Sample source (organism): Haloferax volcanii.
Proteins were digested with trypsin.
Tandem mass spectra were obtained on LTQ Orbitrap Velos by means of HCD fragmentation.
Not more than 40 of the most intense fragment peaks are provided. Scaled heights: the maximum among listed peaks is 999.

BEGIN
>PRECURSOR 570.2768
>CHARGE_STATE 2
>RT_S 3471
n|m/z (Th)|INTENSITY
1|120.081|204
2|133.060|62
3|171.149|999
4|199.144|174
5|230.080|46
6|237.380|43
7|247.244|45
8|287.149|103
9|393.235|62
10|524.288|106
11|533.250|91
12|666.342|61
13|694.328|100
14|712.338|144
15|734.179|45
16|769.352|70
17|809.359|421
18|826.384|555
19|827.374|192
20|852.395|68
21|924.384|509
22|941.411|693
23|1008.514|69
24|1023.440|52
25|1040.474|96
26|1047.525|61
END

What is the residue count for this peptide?
Residue count: 10.

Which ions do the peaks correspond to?
120.081 (immonium F) | 133.060 (y_1) | 171.149 (a_2) | 199.144 (b_2) | 694.328 (y_5-H2O) | 712.338 (y_5) | 769.352 (y_6) | 809.359 (y_7-NH3) | 826.384 (y_7) | 924.384 (y_8-NH3) | 941.411 (y_8) | 1023.440 (y_9-NH3) | 1040.474 (y_9)

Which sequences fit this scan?
  VVDGGFRFEN, almost certain

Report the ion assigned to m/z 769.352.
mz=769.352; ion=y_6; description=the last 6 residues (GFRFEN), charge 1+